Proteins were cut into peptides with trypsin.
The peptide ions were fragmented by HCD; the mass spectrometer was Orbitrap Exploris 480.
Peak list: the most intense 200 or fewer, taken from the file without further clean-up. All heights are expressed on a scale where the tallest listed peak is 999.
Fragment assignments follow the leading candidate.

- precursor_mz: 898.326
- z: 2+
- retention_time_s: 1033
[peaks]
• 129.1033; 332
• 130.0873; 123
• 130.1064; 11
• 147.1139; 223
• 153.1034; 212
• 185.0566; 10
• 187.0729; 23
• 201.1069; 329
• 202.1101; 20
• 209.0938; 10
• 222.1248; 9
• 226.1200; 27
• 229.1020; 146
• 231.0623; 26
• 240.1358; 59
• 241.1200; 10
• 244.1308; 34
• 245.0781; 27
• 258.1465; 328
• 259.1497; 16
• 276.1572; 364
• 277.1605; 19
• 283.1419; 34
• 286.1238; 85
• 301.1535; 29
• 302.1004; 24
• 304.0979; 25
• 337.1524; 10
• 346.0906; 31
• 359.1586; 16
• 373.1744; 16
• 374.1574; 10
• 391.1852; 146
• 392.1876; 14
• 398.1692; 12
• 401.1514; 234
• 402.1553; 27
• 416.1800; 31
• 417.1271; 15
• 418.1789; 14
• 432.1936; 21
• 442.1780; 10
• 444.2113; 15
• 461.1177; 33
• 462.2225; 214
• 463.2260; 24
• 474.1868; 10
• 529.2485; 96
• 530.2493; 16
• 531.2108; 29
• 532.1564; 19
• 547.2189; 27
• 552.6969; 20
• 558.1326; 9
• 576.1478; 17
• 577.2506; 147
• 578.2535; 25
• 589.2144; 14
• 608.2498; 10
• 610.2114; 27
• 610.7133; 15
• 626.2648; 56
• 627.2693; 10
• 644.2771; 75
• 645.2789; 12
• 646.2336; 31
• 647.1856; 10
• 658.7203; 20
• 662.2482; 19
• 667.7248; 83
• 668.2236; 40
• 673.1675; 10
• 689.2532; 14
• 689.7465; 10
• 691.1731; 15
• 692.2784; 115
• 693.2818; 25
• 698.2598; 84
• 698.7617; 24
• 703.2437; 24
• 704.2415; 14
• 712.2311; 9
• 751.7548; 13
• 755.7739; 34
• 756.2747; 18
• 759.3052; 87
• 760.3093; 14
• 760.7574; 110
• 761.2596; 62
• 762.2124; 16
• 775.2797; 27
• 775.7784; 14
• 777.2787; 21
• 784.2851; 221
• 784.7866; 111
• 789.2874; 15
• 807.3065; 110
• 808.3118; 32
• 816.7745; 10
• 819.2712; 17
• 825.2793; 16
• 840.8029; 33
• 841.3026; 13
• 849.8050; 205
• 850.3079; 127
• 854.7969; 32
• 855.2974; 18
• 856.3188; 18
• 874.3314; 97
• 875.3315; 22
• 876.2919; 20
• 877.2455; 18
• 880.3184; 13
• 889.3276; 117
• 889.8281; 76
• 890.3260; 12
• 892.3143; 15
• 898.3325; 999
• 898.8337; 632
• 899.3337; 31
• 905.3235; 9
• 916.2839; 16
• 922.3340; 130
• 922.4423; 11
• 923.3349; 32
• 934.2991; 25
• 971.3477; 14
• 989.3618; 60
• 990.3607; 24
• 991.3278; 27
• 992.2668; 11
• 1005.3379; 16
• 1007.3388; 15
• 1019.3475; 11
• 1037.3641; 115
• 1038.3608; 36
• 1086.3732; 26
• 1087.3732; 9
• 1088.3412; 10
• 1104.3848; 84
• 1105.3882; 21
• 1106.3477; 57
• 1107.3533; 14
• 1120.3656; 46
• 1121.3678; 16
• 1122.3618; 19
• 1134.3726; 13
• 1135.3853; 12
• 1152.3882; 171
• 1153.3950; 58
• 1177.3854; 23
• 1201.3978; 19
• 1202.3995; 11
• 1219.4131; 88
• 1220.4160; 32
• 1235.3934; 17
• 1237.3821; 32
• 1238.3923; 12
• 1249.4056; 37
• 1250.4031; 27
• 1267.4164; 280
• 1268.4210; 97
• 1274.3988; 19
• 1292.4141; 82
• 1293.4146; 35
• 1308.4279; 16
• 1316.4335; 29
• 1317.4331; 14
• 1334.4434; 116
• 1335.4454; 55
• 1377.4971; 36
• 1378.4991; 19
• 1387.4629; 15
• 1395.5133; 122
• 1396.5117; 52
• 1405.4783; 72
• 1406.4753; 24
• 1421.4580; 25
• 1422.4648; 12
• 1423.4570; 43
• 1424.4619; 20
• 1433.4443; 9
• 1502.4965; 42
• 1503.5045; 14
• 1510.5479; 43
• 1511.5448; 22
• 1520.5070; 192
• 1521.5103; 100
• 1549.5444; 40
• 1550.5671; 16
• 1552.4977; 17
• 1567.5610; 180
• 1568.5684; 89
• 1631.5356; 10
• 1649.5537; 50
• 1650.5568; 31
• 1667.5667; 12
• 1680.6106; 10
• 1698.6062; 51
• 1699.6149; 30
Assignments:
147.11 y(1)
276.16 y(2)
391.19 y(3)
462.22 y(4)
577.25 y(5)
692.28 y(6)
807.31 y(7)
922.33 y(8)
1037.36 y(9)
1152.39 y(10)
1267.42 y(11)
1395.51 y(12)
698.26 y(12) 2+
1510.55 y(13)
755.77 y(13) 2+
1567.56 y(14)
784.29 y(14) 2+
1698.61 y(15)
849.81 y(15) 2+
229.10 b(2)
286.12 b(3)
401.15 b(4)
529.25 b(5)
644.28 b(6)
759.31 b(7)
874.33 b(8)
989.36 b(9)
1104.38 b(10)
552.70 b(10) 2+
1219.41 b(11)
610.21 b(11) 2+
1334.44 b(12)
667.72 b(12) 2+
1405.48 b(13)
703.24 b(13) 2+
1520.51 b(14)
760.76 b(14) 2+
1649.55 b(15)
825.28 b(15) 2+
129.10 y(1)-H2O
130.09 y(1)-NH3
258.15 y(2)-H2O
373.17 y(3)-H2O
374.16 y(3)-NH3
444.21 y(4)-H2O
1019.35 y(9)-H2O
1134.37 y(10)-H2O
1249.41 y(11)-H2O
1377.50 y(12)-H2O
689.25 y(12)-H2O 2+
689.75 y(12)-NH3 2+
1549.54 y(14)-H2O
775.28 y(14)-H2O 2+
840.80 y(15)-H2O 2+
626.26 b(6)-H2O
856.32 b(8)-H2O
971.35 b(9)-H2O
1086.37 b(10)-H2O
1201.40 b(11)-H2O
1316.43 b(12)-H2O
658.72 b(12)-H2O 2+
1387.46 b(13)-H2O
1502.50 b(14)-H2O
751.75 b(14)-H2O 2+
1631.54 b(15)-H2O
201.11 a(2)
889.33 prec-H2O 2+
898.33 prec 2+
187.07 int DA
231.06 int DD
244.13 int DK
245.08 int DE
301.15 int GDK
302.10 int DDA
304.10 int MGD
346.09 int DDD
359.16 int DKD
416.18 int GDKD
417.13 int DDDA
432.19 int MGDK
461.12 int DDDD
474.19 int DKDD
130.11 y(1)-H2O M+1
202.11 a(2) M+1
259.15 y(2)-H2O M+1
277.16 y(2) M+1
392.19 y(3) M+1
402.16 b(4) M+1
463.23 y(4) M+1
530.25 b(5) M+1
578.25 y(5) M+1
610.71 b(11) 2+ M+1
627.27 b(6)-H2O M+1
645.28 b(6) M+1
668.22 b(12) 2+ M+1
693.28 y(6) M+1
698.76 y(12) 2+ M+1
756.27 y(13) 2+ M+1
760.31 b(7) M+1
761.26 b(14) 2+ M+1
775.78 y(14)-H2O 2+ M+1
784.79 y(14) 2+ M+1
808.31 y(7) M+1
841.30 y(15)-H2O 2+ M+1
850.31 y(15) 2+ M+1
875.33 b(8) M+1
889.83 prec-H2O 2+ M+1
890.33 prec-H2O 2+ M+2
898.83 prec 2+ M+1
899.33 prec 2+ M+2
923.33 y(8) M+1
990.36 b(9) M+1
1038.36 y(9) M+1
1087.37 b(10)-H2O M+1
1105.39 b(10) M+1
1135.39 y(10)-H2O M+1
1153.40 y(10) M+1
1202.40 b(11)-H2O M+1
1220.42 b(11) M+1
1250.40 y(11)-H2O M+1
1268.42 y(11) M+1
1317.43 b(12)-H2O M+1
1335.45 b(12) M+1
1378.50 y(12)-H2O M+1
1396.51 y(12) M+1
1406.48 b(13) M+1
1503.50 b(14)-H2O M+1
1511.54 y(13) M+1
1521.51 b(14) M+1
1568.57 y(14) M+1
1650.56 b(15) M+1
1699.61 y(15) M+1
Top candidate: PMGDKDDDDDDDADEK 0.99
Mods: none
Chemical formula: C68H102N18O37S
Calculated monoisotopic mass: 1794.6374 Da
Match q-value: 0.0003
Measured neutral mass: 1794.637 Da
Order not shown by the fragments: none